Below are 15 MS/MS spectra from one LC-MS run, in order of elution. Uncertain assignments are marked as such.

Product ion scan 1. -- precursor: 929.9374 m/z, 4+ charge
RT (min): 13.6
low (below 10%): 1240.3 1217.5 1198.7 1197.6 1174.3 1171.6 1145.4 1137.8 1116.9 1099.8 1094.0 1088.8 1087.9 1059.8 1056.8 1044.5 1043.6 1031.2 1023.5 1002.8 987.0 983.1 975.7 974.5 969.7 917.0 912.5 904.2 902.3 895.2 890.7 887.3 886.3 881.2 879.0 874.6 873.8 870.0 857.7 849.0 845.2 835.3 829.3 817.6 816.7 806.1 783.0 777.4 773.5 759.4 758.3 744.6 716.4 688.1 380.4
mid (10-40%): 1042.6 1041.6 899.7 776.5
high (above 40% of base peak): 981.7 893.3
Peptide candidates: not identified

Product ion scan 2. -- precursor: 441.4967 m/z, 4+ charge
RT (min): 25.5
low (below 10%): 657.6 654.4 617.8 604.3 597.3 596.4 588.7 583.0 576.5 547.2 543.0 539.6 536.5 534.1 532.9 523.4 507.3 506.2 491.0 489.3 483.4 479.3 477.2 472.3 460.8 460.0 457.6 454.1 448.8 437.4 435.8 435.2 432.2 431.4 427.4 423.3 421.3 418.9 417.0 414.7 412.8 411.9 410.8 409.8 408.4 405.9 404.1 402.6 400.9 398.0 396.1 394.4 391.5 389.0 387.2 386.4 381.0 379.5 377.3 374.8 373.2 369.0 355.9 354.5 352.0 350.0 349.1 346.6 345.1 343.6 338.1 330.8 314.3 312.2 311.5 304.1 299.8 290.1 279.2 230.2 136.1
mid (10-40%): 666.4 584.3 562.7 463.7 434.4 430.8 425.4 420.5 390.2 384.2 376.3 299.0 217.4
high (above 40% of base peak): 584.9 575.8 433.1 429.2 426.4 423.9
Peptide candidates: no peptide assigned

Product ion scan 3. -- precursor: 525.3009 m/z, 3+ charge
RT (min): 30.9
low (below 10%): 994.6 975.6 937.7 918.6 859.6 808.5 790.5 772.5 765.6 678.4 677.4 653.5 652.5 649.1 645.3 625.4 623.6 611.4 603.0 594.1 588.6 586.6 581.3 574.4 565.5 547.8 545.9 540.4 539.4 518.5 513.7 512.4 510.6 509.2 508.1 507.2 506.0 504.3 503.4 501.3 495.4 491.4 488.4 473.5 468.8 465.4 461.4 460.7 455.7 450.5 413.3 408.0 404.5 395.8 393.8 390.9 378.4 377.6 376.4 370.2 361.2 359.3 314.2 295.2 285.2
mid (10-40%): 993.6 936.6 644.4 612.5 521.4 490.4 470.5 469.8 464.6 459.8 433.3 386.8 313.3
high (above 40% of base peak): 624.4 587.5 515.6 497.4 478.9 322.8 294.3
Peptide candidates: unidentified

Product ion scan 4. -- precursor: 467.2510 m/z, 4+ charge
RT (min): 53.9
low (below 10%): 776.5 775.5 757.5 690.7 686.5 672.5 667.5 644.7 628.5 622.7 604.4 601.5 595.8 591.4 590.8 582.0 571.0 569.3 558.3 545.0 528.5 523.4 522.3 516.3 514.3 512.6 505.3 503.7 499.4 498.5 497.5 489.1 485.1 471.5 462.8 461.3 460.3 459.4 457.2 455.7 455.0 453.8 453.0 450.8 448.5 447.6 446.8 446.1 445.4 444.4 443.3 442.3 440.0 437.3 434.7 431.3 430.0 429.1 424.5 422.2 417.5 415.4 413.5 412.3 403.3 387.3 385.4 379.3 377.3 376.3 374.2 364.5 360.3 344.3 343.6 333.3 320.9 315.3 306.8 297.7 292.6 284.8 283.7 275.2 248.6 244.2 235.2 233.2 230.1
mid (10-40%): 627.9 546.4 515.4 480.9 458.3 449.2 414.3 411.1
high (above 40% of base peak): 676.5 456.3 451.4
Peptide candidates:
  [+229.1629]-IATPYMHHYM[+15.9949]K[+229.1629] (confidence 99%)
Annotated peaks:
- 376.3: y1
- 377.3: y1 13C
- 414.3: b2
- 415.4: b2 13C
- 451.4: y8+++
- 480.9: y5++
- 505.3: y2-H2O
- 515.4: b3
- 516.3: b3 13C
- 546.4: y6++
- 627.9: y7++
- 676.5: y8++
- 686.5: y3
- 757.5: b5-H2O
- 775.5: b5
- 776.5: b5 13C

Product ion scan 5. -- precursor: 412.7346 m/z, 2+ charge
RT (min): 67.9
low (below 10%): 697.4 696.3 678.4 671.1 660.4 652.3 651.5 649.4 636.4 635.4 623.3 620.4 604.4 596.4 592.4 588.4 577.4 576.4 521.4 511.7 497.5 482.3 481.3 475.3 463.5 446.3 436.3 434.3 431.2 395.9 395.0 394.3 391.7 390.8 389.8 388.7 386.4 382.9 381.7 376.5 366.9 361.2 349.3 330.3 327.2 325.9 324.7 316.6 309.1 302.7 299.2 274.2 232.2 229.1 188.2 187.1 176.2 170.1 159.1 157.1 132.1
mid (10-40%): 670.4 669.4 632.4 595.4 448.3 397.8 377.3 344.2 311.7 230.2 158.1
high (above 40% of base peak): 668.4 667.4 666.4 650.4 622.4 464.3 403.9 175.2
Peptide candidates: unassigned

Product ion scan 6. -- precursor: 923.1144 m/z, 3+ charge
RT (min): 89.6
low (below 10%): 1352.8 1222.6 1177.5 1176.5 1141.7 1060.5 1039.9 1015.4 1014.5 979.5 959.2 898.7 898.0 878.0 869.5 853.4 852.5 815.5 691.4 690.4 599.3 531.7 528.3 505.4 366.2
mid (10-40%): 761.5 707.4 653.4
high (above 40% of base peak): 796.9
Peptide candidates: none found

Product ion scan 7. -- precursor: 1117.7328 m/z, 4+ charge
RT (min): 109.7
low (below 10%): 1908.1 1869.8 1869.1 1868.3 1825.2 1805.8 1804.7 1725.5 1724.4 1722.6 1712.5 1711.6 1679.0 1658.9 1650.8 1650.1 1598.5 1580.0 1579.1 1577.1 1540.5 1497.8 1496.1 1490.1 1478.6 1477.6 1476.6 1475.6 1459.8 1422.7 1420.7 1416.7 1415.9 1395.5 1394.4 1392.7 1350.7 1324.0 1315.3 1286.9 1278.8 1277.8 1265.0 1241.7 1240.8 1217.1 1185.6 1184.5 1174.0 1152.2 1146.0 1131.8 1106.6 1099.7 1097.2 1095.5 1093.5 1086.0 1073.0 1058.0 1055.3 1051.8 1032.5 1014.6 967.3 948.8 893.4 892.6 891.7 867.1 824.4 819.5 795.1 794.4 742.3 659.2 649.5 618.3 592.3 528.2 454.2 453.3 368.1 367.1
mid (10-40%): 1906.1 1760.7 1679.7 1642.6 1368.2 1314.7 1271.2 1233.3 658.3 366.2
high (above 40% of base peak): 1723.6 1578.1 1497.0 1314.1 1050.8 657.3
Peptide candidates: unidentified

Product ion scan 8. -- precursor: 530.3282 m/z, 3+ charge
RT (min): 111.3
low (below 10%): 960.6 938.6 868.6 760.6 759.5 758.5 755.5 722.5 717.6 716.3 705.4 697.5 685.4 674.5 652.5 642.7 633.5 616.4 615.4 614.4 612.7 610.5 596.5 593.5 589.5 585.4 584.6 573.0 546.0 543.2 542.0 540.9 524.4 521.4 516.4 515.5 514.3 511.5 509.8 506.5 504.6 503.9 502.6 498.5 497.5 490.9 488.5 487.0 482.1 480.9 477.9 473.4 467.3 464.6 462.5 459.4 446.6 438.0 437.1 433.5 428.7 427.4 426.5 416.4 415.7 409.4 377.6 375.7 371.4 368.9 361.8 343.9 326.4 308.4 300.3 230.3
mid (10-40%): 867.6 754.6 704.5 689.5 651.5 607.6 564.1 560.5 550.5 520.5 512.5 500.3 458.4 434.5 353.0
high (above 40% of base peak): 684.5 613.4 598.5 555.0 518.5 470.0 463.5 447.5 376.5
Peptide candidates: unknown

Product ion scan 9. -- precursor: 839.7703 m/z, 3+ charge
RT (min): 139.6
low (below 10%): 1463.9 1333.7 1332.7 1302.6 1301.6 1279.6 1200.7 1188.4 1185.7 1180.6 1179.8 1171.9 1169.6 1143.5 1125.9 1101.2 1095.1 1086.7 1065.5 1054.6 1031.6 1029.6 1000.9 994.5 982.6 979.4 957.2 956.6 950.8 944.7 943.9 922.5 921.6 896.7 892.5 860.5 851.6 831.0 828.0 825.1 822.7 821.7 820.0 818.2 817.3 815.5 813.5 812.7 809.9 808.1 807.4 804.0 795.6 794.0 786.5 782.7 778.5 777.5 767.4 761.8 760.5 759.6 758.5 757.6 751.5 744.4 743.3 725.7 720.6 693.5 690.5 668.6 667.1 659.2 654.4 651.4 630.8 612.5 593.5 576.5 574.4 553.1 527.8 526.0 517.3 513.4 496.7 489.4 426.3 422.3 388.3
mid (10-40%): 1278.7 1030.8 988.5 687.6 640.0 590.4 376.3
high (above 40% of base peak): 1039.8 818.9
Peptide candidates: unassigned

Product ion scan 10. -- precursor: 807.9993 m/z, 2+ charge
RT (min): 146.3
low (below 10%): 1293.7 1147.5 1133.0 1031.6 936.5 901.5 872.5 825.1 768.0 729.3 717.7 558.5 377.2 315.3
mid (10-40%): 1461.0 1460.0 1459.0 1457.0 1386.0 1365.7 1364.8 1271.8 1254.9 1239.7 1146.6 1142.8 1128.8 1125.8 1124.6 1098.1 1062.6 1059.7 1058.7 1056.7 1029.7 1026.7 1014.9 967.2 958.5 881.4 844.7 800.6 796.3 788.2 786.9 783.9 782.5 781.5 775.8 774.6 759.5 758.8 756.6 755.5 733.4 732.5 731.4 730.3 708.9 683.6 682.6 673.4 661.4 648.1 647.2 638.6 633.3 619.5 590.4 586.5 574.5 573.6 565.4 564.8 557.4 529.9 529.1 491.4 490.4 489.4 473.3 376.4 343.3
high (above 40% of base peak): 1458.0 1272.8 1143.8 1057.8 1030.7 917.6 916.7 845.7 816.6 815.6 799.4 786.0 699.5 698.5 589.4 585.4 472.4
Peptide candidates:
  [+229.1629]-IEILTPEVNK[+229.1629] as its M+1 isotope (confidence 90%)
Annotated peaks:
- 315.3: a1
- 343.3: b1
- 376.4: y1
- 472.4: b2
- 490.4: y2
- 491.4: y2 13C
- 557.4: a3
- 585.4: b3
- 589.4: y3
- 698.5: b4
- 781.5: b5-H2O
- 815.6: y5
- 916.7: y6
- 1029.7: y7
- 1142.8: y8
- 1271.8: y9

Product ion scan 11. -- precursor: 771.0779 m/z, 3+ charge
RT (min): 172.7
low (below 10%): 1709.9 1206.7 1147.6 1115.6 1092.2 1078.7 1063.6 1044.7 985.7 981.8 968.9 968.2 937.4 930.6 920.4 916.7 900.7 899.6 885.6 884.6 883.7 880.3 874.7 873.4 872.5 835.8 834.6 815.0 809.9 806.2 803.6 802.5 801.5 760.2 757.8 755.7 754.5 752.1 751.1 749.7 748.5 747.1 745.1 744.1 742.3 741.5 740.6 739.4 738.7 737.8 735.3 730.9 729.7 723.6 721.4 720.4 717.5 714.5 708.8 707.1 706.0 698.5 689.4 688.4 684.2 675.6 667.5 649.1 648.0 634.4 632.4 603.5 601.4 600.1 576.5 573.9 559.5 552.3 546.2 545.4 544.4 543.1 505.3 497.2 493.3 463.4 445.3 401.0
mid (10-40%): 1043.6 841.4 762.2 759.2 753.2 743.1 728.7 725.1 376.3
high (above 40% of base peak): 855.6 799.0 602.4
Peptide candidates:
  [+229.1629]-TDIELEIYGM[+15.9949]EGIPEK[+229.1629] (confidence 99%)
Annotated peaks:
- 376.3: y1
- 505.3: y2
- 559.5: b3
- 602.4: y3
- 603.5: y3 13C
- 688.4: b4
- 698.5: y4-NH3
- 706.0: b10++
- 747.1: y11-H2O++
- 799.0: b12++
- 801.5: b5
- 855.6: b13++
- 930.6: b6
- 1043.6: b7
- 1044.7: b7 13C
- 1206.7: b8
- 1709.9: b13

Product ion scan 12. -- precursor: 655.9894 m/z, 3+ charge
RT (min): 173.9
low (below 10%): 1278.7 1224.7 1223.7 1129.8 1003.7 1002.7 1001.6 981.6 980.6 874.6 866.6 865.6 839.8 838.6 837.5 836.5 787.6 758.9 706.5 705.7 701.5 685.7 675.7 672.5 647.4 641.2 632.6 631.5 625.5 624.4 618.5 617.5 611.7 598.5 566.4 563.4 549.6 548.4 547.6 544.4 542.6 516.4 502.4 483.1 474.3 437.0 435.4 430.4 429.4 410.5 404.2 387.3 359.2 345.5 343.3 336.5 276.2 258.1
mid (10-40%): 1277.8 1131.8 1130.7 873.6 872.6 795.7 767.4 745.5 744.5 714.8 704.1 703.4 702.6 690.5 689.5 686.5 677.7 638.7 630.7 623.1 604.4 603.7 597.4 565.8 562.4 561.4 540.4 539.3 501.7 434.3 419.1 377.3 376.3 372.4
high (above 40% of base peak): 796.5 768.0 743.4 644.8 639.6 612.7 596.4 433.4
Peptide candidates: unidentified

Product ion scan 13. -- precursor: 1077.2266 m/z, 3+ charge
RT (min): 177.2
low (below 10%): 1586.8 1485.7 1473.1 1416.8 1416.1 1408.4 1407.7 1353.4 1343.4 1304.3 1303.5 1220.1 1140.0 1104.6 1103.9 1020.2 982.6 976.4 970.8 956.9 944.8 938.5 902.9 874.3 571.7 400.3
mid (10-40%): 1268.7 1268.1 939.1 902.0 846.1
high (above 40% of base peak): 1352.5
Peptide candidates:
  [+42.0106]-MLLQPAPC[+57.0215]APSAGFPRPLAAPGAMHGSQK[+229.1629] (confidence 80%)
Annotated peaks:
- 400.3: b3
- 874.3: y15++
- 1103.9: y20++
- 1104.6: b10-NH3
- 1268.1: y23++

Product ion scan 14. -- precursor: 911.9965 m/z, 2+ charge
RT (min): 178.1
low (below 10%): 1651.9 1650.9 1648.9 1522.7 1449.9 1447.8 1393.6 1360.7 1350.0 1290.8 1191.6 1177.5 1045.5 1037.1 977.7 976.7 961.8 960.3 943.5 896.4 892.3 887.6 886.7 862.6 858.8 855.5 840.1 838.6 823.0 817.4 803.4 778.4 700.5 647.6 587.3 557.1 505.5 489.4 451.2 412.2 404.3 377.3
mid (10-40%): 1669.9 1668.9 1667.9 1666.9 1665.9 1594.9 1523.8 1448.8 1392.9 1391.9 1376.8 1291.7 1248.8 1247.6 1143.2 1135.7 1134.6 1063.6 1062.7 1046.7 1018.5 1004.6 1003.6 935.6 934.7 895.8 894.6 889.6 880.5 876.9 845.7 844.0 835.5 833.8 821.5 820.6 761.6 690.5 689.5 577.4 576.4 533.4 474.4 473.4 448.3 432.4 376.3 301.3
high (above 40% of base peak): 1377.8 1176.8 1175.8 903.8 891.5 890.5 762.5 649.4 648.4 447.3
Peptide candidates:
  [+229.1629]-AMTDLQNMLEAK[+229.1629] (confidence 99%)
Annotated peaks:
- 301.3: b1
- 376.3: y1
- 377.3: y1 13C
- 404.3: a2
- 432.4: b2
- 447.3: y2
- 448.3: y2 13C
- 505.5: a3
- 533.4: b3
- 576.4: y3
- 577.4: y3 13C
- 648.4: b4
- 689.5: y4
- 761.6: b5
- 803.4: y5-NH3
- 820.6: y5
- 821.5: y5 13C
- 889.6: b6
- 934.7: y6
- 1003.6: b7
- 1062.7: y7
- 1134.6: b8
- 1175.8: y8
- 1247.6: b9
- 1290.8: y9
- 1376.8: b10
- 1391.9: y10
- 1447.8: b11
- 1522.7: y11

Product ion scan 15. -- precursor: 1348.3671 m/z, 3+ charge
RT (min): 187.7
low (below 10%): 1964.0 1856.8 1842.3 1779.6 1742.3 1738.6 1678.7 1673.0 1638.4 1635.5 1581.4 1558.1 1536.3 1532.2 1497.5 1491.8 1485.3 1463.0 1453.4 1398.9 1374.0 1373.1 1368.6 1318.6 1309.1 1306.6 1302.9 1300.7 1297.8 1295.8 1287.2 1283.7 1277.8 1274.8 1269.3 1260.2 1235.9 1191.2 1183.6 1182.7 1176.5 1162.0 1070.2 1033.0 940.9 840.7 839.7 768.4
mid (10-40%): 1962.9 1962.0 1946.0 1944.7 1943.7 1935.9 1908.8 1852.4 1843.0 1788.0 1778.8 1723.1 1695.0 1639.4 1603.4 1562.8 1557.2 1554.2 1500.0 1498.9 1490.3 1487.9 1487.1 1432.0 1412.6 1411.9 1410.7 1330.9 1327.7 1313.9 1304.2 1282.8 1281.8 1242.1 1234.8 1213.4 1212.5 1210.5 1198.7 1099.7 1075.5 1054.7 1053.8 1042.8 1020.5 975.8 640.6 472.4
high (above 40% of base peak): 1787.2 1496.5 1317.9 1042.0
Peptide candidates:
  [+229.1629]-IEPAQAVDEVEPLPEDYYTRPVNLTEVTTLQQR (confidence 90%)
Annotated peaks:
- 472.4: b2
- 640.6: b4 or y16+++
- 768.4: b5
- 839.7: b6
- 1042.0: y17++
- 1053.8: b8
- 1054.7: b8 13C
- 1075.5: y9
- 1182.7: b9
- 1212.5: y20++
- 1281.8: b10
- 1302.9: y11
- 1410.7: b11
- 1498.9: y13
- 1500.0: y13 13C
- 1638.4: y28++
- 1962.0: b16
- 1962.9: b16 13C

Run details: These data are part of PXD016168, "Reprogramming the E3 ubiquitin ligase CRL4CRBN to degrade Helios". The sample is from Homo sapiens. The study develops small-molecule molecular glues that reprogram the CRL4-CRBN E3 ligase to degrade the Treg transcription factor Helios. Global proteomics in Jurkat cells treated with DMSO (triplicate) or 1 µM of compound ALV1 or ALV2 for 4 hours assesses degradation selectivity, with all conditions multiplexed in one TMT 11-plex pool analysed as 24 fractions. Experimental condition: run type: fraction series; strain: Jurkat; material: cells; health: T-cell acute lymphoblastic leukemia cell line; time: 4 hours; tmt channels: vehicle (DMSO) x3, ALV1 1 µM, ALV2 1 µM; fraction: 19. Digested with trypsin. Fragment spectra were generated by CID and measured on Orbitrap Fusion Lumos. MS2 resolution: low (0.5 m/z tolerance).